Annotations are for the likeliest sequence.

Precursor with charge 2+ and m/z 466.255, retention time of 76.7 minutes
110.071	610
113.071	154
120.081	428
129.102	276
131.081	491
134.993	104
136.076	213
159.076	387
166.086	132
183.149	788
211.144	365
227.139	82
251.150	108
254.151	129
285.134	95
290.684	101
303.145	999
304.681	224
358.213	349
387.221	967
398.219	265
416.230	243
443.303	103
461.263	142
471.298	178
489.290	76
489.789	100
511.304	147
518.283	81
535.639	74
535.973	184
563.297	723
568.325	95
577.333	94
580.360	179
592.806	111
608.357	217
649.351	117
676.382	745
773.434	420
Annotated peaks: y1 +F (166.086); y2 +H (303.145); y3 +L (416.230); y4 +F (563.297); y5 +L (676.382); y6 +P (773.434); y6^2+ (387.221); b2 +AS (159.076); y2-H2O (285.134); y3-H2O (398.219); a2 (131.081); internal PL-CO (183.149); internal PL (211.144); internal LH (251.150); internal PLF (358.213); internal PLFL (471.298); internal LFLH (511.304); internal PLFLH (608.357); immonium H (110.071); immonium F (120.081)
Proposed peptide: ASPLFLHF
Est. probability: 0.99
Other possibilities: none found
Modified residues: none
Calculated mass: 930.4963 Da
Explained intensity: 77%
Bond coverage: 6 of 7
Protein match: Tensin-3 (TNS3, Q68CZ2)
Precursor neutral mass: 930.495 Da

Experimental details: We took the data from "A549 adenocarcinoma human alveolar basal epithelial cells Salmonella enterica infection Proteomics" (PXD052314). Organisms in this study: Escherichia coli and Homo sapiens. The sample: strain: A549; material: cells. The peptides were analyzed without enzymatic digestion. Fragmentation by HCD; spectra measured on Orbitrap Exploris 480.